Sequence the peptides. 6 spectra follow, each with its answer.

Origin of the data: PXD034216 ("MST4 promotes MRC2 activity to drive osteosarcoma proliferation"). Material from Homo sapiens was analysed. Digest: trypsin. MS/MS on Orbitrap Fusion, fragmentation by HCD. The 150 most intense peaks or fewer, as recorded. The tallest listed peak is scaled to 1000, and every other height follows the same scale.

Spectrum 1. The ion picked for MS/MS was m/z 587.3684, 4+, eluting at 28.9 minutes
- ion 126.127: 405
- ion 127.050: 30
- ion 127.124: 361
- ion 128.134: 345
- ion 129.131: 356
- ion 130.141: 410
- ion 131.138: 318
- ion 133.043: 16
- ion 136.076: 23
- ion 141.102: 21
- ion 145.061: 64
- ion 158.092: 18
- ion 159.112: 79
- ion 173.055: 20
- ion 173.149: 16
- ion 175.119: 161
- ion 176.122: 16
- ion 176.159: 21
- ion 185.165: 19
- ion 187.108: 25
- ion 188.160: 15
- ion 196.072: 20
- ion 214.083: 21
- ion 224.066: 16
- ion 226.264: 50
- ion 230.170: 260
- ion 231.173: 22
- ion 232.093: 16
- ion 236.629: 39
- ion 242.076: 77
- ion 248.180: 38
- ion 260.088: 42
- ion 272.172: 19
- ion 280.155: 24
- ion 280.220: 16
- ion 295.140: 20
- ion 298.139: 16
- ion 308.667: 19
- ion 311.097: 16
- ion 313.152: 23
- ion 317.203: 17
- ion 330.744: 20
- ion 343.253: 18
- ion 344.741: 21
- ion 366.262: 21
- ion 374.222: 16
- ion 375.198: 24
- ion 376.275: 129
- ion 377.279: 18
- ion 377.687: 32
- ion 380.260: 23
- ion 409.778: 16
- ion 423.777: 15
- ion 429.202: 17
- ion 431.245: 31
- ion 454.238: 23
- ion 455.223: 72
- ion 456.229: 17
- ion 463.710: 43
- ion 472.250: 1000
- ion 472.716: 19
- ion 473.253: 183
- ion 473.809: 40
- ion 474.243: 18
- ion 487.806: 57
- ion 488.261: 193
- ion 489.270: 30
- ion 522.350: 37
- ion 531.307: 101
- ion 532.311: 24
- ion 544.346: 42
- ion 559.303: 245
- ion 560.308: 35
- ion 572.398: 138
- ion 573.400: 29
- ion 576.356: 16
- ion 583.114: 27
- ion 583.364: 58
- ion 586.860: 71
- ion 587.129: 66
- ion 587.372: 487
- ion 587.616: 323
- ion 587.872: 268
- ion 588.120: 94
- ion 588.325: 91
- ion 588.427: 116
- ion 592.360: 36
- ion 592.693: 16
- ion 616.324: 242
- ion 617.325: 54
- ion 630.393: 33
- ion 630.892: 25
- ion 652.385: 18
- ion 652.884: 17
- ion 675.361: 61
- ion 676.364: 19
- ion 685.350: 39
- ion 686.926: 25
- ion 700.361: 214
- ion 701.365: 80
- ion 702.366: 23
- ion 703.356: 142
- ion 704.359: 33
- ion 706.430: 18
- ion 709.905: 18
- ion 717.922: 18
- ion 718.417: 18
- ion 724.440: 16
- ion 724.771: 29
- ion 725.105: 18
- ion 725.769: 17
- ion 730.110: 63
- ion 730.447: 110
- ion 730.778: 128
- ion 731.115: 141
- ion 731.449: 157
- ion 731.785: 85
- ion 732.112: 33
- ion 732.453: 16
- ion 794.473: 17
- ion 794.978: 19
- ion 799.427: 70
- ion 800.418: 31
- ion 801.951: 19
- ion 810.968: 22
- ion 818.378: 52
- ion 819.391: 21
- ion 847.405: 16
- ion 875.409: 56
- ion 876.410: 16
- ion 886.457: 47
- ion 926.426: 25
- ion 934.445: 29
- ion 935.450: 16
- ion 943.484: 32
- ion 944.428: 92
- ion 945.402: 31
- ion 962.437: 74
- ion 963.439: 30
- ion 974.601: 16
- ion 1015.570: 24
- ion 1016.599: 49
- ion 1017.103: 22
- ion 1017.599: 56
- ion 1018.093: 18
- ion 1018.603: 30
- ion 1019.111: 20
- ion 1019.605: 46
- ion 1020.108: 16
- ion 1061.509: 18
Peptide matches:
1) [TMT6plex]-K[TMT6plex]TASQLSENK[TMT6plex]PVK[TMT6plex]: high, 90%
Theoretical neutral mass: 2345.4454 Da
Precursor error: -0.4 ppm
Matched intensity: 35%
Backbone bonds with an ion: 8 of 12
Protein match: NK-tumor recognition protein (NKTR, P30414)
Residues: 569-581
Measured neutral mass: 2345.444 Da
Labelled peaks:
| m/z | ion |
|---|---|
| 126.13 | reporter |
| 127.12 | reporter |
| 128.13 | reporter |
| 129.13 | reporter |
| 130.14 | reporter |
| 131.14 | reporter |
| 230.17 | cleaved tag |
| 231.17 | cleaved tag 13C |
| 344.74 | b2(2+) |
| 376.28 | y1 |
| 377.28 | y1 13C |
| 380.26 | b3(2+) |
| 423.78 | b4(2+) |
| 487.81 | b5(2+) |
| 522.35 | y5(2+) |
| 544.35 | b6(2+) |
| 572.40 | y3 |
| 573.40 | y3 13C |
| 583.11 | precursor-17(4+) |
| 583.36 | precursor-17(4+) 13C |
| 587.37 | precursor(4+) |
| 592.36 | b10(3+) |
| 592.69 | b10(3+) 13C |
| 630.39 | y7(2+) |
| 630.89 | y7(2+) 13C |
| 652.39 | b8(2+) |
| 652.88 | b8(2+) 13C |
| 686.93 | y8(2+) |
| 794.47 | y10(2+) |
| 794.98 | y10(2+) 13C |
| 974.60 | b5 |

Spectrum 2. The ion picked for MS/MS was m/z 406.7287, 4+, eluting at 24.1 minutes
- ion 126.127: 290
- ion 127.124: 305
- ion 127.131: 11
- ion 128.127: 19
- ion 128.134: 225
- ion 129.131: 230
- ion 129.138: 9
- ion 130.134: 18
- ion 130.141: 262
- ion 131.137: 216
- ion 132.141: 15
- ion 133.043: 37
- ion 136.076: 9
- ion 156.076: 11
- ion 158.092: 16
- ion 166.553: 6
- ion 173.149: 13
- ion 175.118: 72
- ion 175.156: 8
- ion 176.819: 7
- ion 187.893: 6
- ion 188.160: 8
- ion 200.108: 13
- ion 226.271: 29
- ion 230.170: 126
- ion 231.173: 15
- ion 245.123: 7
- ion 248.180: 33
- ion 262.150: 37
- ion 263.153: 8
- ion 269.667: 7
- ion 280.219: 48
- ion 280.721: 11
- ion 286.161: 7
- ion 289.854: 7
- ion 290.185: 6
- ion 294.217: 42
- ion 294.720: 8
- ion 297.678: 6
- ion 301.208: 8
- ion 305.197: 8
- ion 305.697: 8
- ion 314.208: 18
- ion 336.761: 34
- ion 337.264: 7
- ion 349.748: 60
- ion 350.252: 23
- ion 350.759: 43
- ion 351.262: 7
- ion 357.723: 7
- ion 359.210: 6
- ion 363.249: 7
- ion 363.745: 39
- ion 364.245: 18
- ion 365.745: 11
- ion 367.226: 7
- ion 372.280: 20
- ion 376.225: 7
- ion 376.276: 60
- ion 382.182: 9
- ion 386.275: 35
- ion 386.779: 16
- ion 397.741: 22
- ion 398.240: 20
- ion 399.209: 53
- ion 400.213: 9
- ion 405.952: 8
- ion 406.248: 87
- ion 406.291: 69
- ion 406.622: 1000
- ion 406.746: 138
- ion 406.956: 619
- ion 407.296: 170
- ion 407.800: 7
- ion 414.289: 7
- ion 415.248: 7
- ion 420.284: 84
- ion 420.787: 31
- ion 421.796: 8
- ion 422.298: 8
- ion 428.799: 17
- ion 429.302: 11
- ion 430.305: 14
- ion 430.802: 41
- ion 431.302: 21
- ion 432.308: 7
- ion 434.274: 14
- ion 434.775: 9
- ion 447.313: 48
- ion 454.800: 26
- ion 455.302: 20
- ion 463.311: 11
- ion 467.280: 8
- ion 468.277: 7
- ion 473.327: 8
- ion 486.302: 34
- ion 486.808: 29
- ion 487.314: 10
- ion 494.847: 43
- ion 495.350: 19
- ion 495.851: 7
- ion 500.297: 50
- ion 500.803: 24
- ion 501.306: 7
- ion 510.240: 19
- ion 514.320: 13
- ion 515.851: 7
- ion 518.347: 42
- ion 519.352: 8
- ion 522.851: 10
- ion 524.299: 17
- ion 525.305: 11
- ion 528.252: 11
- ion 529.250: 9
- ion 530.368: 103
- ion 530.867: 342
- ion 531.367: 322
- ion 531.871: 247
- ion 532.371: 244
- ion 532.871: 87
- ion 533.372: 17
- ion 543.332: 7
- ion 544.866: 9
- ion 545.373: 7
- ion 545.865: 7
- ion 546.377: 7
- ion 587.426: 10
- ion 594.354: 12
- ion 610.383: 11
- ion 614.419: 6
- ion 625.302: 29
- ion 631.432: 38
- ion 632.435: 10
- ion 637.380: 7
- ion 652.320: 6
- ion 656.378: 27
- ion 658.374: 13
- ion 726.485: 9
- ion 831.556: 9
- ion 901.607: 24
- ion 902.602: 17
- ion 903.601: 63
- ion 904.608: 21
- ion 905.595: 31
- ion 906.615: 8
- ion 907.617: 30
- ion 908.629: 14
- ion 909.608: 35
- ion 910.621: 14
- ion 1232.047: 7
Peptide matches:
1) [TMT6plex]-RLQVLC[Carbamidomethyl]PEHSR: very high, 99%
Theoretical neutral mass: 1622.8878 Da
Precursor error: -1.3 ppm
Matched intensity: 32%
Backbone bonds with an ion: 9 of 10
Protein match: CXXC-type zinc finger protein 1 (CXXC1, Q9P0U4)
Residues: 544-554
Measured neutral mass: 1622.886 Da
Labelled peaks:
| m/z | ion |
|---|---|
| 126.13 | reporter |
| 127.12 | reporter |
| 127.13 | reporter |
| 128.13 | reporter |
| 128.13 | reporter |
| 129.13 | reporter |
| 129.14 | reporter |
| 130.13 | reporter |
| 130.14 | reporter |
| 131.14 | reporter |
| 132.14 | reporter 13C |
| 133.04 | immonium C(cam) |
| 158.09 | y1-17 |
| 175.12 | y1 |
| 200.11 | y3(2+) |
| 230.17 | cleaved tag |
| 231.17 | cleaved tag 13C |
| 245.12 | y2-17 |
| 262.15 | y2 |
| 263.15 | y2 13C |
| 305.70 | b3-17(2+) |
| 314.21 | b3(2+) |
| 363.75 | b4(2+) |
| 364.25 | b4(2+) 13C |
| 382.18 | y3-17 |
| 386.28 | b1 |
| 399.21 | y3 |
| 400.21 | y3 13C |
| 420.28 | b5(2+) |
| 420.79 | b5(2+) 13C |
| 500.30 | b6(2+) |
| 500.80 | b6(2+) 13C |
| 501.31 | b6(2+) 13C2 |
| 510.24 | y4-18 |
| 528.25 | y4 |
| 610.38 | b3-17 |
| 625.30 | y5 |
| 726.49 | b4 |

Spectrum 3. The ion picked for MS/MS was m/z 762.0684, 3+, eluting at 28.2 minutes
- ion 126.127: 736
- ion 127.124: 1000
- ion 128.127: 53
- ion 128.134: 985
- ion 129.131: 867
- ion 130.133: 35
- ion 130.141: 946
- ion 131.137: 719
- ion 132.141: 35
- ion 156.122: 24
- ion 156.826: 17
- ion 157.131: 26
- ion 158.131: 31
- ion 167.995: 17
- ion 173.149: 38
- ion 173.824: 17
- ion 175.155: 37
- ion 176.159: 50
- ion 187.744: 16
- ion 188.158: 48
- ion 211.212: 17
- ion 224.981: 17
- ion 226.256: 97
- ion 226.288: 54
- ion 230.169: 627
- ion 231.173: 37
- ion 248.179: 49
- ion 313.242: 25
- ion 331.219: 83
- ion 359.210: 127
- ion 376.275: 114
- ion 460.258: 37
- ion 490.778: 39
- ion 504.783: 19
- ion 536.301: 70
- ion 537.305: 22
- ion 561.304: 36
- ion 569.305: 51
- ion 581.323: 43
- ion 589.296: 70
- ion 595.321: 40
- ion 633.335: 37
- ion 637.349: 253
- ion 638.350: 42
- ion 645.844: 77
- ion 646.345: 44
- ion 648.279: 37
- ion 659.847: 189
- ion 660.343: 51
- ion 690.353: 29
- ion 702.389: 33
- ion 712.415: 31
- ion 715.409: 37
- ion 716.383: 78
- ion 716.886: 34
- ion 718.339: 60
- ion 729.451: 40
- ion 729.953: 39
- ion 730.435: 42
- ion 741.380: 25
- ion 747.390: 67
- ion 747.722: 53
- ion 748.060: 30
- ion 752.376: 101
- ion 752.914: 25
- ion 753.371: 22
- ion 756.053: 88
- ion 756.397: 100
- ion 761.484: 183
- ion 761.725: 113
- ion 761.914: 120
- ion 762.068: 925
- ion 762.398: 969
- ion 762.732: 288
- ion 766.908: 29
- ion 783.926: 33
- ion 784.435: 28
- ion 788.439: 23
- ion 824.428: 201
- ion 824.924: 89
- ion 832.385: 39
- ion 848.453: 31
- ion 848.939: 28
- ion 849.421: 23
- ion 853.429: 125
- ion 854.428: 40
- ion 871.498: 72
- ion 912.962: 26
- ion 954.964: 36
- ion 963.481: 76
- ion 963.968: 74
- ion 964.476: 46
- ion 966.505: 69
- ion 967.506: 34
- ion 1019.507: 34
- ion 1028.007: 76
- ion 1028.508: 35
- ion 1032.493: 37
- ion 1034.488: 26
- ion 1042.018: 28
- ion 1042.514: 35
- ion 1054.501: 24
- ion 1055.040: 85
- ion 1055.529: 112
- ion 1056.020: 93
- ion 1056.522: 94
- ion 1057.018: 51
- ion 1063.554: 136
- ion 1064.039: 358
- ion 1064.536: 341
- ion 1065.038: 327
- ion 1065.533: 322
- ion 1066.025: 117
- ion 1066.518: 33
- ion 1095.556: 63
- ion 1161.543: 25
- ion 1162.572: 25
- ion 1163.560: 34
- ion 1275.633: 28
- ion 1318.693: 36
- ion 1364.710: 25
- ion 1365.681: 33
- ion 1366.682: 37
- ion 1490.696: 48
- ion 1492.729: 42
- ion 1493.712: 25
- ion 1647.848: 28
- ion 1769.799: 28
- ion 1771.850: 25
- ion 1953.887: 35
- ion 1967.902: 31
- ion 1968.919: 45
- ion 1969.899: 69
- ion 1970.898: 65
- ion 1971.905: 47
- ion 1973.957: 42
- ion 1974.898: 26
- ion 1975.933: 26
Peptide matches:
1) [TMT6plex]-ETEENK[TMT6plex]ELTDTC[Carbamidomethyl]K[TMT6plex]: very high, 99%
Theoretical neutral mass: 2283.1873 Da
Precursor error: -1.7 ppm
Matched intensity: 67%
Backbone bonds with an ion: 12 of 12
Protein match: SWI/SNF complex subunit SMARCC1 (SMARCC1, Q92922)
Residues: 834-846
Measured neutral mass: 2283.183 Da
Labelled peaks:
| m/z | ion |
|---|---|
| 126.13 | reporter |
| 127.12 | reporter |
| 128.13 | reporter |
| 128.13 | reporter |
| 129.13 | reporter |
| 130.13 | reporter |
| 130.14 | reporter |
| 131.14 | reporter |
| 132.14 | reporter 13C |
| 230.17 | cleaved tag |
| 231.17 | cleaved tag 13C |
| 331.22 | a1 |
| 359.21 | b1 |
| 376.28 | y1 |
| 460.26 | b2 |
| 536.30 | y2 |
| 537.31 | y2 13C |
| 561.30 | a3 |
| 589.30 | b3 |
| 595.32 | b6(2+) |
| 637.35 | y3 |
| 638.35 | y3 13C |
| 659.85 | b7(2+) |
| 660.34 | b7(2+) 13C |
| 716.38 | b8(2+) |
| 716.89 | b8(2+) 13C |
| 718.34 | b4 |
| 752.38 | y4 |
| 756.05 | precursor-18(3+) |
| 762.07 | precursor(3+) |
| 762.40 | precursor(3+) 13C |
| 762.73 | precursor(3+) 13C2 |
| 766.91 | b9(2+) |
| 783.93 | y9(2+) |
| 824.43 | b10(2+) |
| 824.92 | b10(2+) 13C |
| 832.39 | b5 |
| 848.45 | y10(2+) |
| 853.43 | y5 |
| 854.43 | y5 13C |
| 912.96 | y11(2+) |
| 954.96 | b12(2+) |
| 963.48 | y12(2+) |
| 966.51 | y6 |
| 967.51 | y6 13C |
| 1095.56 | y7 |
| 1318.69 | b7 |
| 1647.85 | b10 |

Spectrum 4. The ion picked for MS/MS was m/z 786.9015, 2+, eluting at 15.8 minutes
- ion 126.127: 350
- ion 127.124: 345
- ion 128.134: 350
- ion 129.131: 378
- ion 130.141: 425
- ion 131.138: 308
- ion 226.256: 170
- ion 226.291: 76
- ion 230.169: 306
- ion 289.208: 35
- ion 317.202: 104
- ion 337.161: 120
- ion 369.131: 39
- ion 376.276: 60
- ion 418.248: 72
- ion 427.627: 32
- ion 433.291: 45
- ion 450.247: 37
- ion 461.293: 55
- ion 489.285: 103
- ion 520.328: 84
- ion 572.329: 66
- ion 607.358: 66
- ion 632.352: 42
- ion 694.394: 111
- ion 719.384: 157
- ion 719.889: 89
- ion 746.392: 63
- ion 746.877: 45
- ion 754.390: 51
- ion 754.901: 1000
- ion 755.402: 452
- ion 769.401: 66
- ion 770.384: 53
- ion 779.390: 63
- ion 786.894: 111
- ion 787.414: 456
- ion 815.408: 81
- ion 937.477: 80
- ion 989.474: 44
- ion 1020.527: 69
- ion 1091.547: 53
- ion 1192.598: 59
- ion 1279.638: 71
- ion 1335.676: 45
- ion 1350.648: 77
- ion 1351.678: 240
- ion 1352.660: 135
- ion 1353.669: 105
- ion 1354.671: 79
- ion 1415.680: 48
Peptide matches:
1) [TMT6plex]-STAM[Oxidation]NESSSGK[TMT6plex]: very high, 99%
Theoretical neutral mass: 1571.7867 Da
Precursor error: +1.1 ppm
Matched intensity: 67%
Backbone bonds with an ion: 9 of 10
Protein match: Replication termination factor 2 (RTF2, Q9BY42)
Residues: 246-256
Measured neutral mass: 1571.788 Da
Labelled peaks:
| m/z | ion |
|---|---|
| 126.13 | reporter |
| 127.12 | reporter |
| 128.13 | reporter |
| 129.13 | reporter |
| 130.14 | reporter |
| 131.14 | reporter |
| 230.17 | cleaved tag |
| 289.21 | a1 |
| 317.20 | b1 |
| 376.28 | y1 |
| 418.25 | b2 |
| 433.29 | y2 |
| 461.29 | a3 |
| 489.29 | b3 |
| 520.33 | y3 |
| 607.36 | y4 |
| 694.39 | y5 |
| 754.90 | precursor-64(2+) |
| 755.40 | precursor-64(2+) 13C |
| 786.89 | precursor(2+) |
| 815.41 | b6-64 |
| 937.48 | y7 |
| 989.47 | b8-64 |
| 1091.55 | y9-64 |
| 1192.60 | y10-64 |

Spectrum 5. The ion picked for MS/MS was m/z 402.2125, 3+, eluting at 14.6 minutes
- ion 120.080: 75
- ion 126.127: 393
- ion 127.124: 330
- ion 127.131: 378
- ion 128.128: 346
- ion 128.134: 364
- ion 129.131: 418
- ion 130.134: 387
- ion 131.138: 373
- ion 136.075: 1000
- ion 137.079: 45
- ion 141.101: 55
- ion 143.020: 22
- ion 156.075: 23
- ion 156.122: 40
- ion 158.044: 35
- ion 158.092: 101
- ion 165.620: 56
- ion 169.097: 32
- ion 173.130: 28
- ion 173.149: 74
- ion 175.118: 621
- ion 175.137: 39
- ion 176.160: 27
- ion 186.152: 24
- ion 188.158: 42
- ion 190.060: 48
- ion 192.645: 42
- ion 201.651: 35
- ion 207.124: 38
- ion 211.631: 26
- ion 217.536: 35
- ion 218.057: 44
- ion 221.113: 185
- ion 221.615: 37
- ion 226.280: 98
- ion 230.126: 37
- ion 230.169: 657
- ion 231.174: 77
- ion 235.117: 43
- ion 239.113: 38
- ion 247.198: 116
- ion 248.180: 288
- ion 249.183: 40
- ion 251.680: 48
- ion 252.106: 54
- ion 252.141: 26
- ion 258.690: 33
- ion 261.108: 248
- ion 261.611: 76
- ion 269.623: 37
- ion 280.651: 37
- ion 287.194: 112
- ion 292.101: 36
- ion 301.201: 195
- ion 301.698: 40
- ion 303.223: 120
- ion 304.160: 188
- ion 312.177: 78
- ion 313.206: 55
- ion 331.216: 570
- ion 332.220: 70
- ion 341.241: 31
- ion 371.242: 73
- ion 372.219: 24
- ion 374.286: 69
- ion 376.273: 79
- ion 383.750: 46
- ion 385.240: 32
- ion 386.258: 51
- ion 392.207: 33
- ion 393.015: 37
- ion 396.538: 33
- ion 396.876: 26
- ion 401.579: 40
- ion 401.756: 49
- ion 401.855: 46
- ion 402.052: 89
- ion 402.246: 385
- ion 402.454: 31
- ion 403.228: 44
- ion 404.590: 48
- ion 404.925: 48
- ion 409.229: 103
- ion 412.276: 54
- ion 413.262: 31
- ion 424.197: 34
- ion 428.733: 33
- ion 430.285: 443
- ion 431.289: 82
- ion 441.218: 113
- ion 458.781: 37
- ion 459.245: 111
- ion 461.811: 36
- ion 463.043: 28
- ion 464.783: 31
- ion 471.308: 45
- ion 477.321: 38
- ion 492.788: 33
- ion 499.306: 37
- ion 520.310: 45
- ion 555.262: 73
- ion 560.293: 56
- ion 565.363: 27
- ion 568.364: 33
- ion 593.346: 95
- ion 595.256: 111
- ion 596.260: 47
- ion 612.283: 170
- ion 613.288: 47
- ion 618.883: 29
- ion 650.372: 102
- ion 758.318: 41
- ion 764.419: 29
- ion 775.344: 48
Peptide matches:
1) [TMT6plex]-TVYGNHER: very high, 99%
Theoretical neutral mass: 1203.6199 Da
Precursor error: -3.5 ppm
Matched intensity: 64%
Backbone bonds with an ion: 7 of 7
Protein match: Acetyl-coenzyme A synthetase, cytoplasmic (ACSS2, Q9NR19)
Residues: 528-535
Measured neutral mass: 1203.616 Da
Labelled peaks:
| m/z | ion |
|---|---|
| 126.13 | reporter |
| 127.12 | reporter |
| 127.13 | reporter |
| 128.13 | reporter |
| 128.13 | reporter |
| 129.13 | reporter |
| 130.13 | reporter |
| 131.14 | reporter |
| 136.08 | immonium Y |
| 137.08 | immonium Y 13C |
| 158.09 | y1-17 |
| 175.12 | y1 |
| 221.11 | y3(2+) |
| 221.62 | y3(2+) 13C |
| 230.17 | cleaved tag |
| 231.17 | cleaved tag 13C |
| 269.62 | y4-17(2+) |
| 303.22 | a1 |
| 304.16 | y2 |
| 331.22 | b1 |
| 332.22 | b1 13C |
| 396.54 | precursor-17(3+) |
| 396.88 | precursor-17(3+) 13C |
| 412.28 | b2-18 |
| 424.20 | y3-17 |
| 430.29 | b2 |
| 431.29 | b2 13C |
| 441.22 | y3 |
| 555.26 | y4 |
| 593.35 | b3 |
| 595.26 | y5-17 |
| 596.26 | y5-17 13C |
| 612.28 | y5 |
| 613.29 | y5 13C |
| 650.37 | b4 |
| 758.32 | y6-17 |
| 775.34 | y6 |

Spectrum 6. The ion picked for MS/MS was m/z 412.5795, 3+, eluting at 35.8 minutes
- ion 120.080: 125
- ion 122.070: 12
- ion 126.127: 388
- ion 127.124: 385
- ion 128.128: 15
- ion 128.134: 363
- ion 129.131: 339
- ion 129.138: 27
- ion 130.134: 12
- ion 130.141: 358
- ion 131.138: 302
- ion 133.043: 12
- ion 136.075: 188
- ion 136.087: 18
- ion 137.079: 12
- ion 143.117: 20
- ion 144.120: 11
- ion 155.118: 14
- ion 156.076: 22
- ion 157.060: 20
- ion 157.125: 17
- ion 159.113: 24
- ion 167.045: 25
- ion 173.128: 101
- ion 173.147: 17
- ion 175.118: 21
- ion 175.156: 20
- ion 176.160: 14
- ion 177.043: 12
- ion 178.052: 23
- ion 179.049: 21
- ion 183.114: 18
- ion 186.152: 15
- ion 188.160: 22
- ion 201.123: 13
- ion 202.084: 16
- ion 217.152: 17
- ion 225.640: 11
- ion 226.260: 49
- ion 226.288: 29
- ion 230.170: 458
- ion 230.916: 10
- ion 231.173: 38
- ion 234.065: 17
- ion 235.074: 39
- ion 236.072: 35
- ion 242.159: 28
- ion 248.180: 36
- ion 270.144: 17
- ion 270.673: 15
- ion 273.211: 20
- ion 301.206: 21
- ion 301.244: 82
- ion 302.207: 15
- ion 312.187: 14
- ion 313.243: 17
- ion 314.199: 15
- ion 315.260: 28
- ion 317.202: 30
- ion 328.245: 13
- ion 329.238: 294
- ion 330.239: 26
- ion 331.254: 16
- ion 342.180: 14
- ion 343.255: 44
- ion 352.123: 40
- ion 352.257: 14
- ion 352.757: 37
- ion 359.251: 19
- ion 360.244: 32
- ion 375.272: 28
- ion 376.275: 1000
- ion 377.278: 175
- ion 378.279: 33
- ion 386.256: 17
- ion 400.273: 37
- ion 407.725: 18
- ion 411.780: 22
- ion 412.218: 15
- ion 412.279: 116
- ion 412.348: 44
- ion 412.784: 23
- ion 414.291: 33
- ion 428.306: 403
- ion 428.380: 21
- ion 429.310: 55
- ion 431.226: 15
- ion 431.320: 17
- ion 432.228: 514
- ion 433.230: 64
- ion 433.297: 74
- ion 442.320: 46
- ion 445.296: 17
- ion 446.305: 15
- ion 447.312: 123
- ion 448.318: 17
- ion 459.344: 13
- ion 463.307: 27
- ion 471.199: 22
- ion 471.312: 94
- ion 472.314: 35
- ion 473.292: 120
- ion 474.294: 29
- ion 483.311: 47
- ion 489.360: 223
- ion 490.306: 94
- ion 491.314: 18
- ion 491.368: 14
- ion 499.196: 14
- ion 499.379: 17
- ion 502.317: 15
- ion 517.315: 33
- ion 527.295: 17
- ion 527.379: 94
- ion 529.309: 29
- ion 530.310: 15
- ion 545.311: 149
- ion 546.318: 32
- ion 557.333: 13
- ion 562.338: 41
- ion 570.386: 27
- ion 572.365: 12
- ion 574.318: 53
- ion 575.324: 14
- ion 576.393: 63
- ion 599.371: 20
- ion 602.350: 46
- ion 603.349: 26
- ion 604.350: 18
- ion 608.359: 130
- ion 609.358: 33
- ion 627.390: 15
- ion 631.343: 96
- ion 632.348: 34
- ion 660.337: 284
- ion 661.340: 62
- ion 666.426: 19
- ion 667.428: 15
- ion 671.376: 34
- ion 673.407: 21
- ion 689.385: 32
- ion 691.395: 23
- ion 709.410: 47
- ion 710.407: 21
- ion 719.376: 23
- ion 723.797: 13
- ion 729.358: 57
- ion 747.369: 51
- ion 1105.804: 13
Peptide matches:
1) [TMT6plex]-SDLDSLK[TMT6plex]: high, 95%
Theoretical neutral mass: 1234.7175 Da
Precursor error: -0.6 ppm
Matched intensity: 55%
Backbone bonds with an ion: 6 of 6
Protein match: Triokinase/FMN cyclase (TKFC, Q3LXA3)
Residues: 40-46
Measured neutral mass: 1234.717 Da
Labelled peaks:
| m/z | ion |
|---|---|
| 126.13 | reporter |
| 127.12 | reporter |
| 128.13 | reporter |
| 128.13 | reporter |
| 129.13 | reporter |
| 129.14 | reporter |
| 130.13 | reporter |
| 130.14 | reporter |
| 131.14 | reporter |
| 230.17 | cleaved tag |
| 231.17 | cleaved tag 13C |
| 317.20 | b1 |
| 359.25 | y1-17 |
| 376.28 | y1 |
| 377.28 | y1 13C |
| 378.28 | y1 13C2 |
| 432.23 | b2 |
| 433.23 | b2 13C |
| 489.36 | y2 |
| 517.32 | a3 |
| 527.30 | b3-18 |
| 545.31 | b3 |
| 546.32 | b3 13C |
| 576.39 | y3 |
| 660.34 | b4 |
| 661.34 | b4 13C |
| 673.41 | y4-18 |
| 719.38 | a5 |
| 729.36 | b5-18 |
| 747.37 | b5 |